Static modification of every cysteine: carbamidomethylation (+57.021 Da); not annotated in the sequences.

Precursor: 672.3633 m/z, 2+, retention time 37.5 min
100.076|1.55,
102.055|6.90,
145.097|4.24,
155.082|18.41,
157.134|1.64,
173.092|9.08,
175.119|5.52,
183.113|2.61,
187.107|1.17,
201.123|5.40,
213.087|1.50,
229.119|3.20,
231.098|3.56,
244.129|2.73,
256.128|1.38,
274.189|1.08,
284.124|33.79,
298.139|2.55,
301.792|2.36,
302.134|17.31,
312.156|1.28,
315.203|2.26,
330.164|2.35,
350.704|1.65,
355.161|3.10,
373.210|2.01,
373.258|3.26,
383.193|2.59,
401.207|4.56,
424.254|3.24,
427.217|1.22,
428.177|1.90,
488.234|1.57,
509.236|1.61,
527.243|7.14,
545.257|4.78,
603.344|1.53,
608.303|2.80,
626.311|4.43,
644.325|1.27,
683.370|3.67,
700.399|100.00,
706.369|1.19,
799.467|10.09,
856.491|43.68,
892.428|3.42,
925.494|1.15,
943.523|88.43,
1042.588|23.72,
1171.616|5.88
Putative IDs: {"ATEVSGVPTEVVR": "very high"}
Modifications: none | Chemical formula: C57H98N16O21 | Error: +2.1 ppm | Matched intensity: 92% | Bonds covered: 10 of 12 | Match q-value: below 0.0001 | Source protein: Carrier domain-containing protein (SMACR_07671, A0A8S9A141) | Organism: Sordaria macrospora
Marked peaks: 175.119: y1, 274.189: y2, 373.258: y3, 603.344: y5, 700.399: y6, 350.704: y6^2+, 799.467: y7, 856.491: y8, 943.523: y9, 1042.588: y10, 173.092: b2, 302.134: b3, 401.207: b4, 488.234: b5, 545.257: b6, 644.325: b7, 683.370: y6-17, 155.082: b2-18, 284.124: b3-18, 383.193: b4-18, 527.243: b6-18, 626.311: b7-18, 145.097: a2, 373.210: a4, 187.107: int. VS, 201.123: int. EV-28, 213.087: int. TE-18, 229.119: int. EV, 231.098: int. TE, 244.129: int. VSG, 312.156: int. TEV-18, 330.164: int. TEV, 427.217: int. VPTE, 102.055: E immonium

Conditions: Taxon: Sordaria macrospora. The sample: strain: R19027 (wild type); genotype: wild type; genome: PRJNA391581; material: mycelium; time: 7 days; medium: BMM liquid medium; method: trypsin digestion, pH 8. Digestion: trypsin.